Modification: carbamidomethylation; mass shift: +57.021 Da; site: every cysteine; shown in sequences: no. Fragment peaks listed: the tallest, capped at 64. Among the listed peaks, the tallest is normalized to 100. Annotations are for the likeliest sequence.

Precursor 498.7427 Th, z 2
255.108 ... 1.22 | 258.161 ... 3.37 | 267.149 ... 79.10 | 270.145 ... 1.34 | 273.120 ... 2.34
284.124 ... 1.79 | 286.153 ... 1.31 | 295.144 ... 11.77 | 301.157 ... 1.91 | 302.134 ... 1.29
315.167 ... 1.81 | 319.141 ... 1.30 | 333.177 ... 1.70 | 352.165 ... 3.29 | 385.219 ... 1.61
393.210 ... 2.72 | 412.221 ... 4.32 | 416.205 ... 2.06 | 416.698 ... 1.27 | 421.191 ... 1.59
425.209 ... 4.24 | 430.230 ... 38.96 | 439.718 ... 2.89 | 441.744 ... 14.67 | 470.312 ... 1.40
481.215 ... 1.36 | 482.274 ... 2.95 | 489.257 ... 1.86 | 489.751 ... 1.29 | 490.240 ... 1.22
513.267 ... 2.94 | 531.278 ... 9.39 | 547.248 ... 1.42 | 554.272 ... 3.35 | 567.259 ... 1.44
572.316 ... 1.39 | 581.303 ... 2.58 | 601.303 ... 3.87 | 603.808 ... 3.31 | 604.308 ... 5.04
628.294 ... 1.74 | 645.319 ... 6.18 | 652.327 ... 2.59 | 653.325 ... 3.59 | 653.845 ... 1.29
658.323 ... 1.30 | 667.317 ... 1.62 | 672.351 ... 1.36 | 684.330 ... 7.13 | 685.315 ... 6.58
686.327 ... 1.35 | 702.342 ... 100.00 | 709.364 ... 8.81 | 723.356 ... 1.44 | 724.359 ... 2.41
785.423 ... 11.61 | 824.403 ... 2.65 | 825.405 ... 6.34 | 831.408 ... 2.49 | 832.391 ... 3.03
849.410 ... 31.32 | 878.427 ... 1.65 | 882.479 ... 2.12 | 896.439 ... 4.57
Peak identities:
333.177  y3
430.230  y4
531.278  y5
645.319  y6
702.342  y7
849.410  y8
425.209  y8(2+)
295.144  b2
352.165  b3
567.259  b5
315.167  y3-18
412.221  y4-18
513.267  y5-18
628.294  y6-17
684.330  y7-18
685.315  y7-17
831.408  y8-18
832.391  y8-17
416.205  y8-18(2+)
416.698  y8-17(2+)
267.149  a2
255.108  internal-GNT-18
273.120  internal-GNT
284.124  internal-PEG
319.141  internal-FGN
Assignment: FFGNTPEGK
Estimated probability: 0.99
PTMs: none
Elemental formula: C46H65N11O14
Monoisotopic mass: 995.4712 Da
Matched intensity: 73%
Bond coverage: 6 of 8
Observed mass: 995.471 Da

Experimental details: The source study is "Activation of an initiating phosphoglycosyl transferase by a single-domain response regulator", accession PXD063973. Species sampled: Myxococcus xanthus DK 1622. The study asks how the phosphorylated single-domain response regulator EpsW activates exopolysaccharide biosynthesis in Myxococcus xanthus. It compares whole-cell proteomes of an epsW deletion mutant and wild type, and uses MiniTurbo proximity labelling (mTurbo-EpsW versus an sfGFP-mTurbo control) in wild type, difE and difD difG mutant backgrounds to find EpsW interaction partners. The sample: strain: DK1622 background; material: cells. The proteins underwent trypsin digestion. Spectra from Orbitrap Exploris 480, fragmentation method HCD.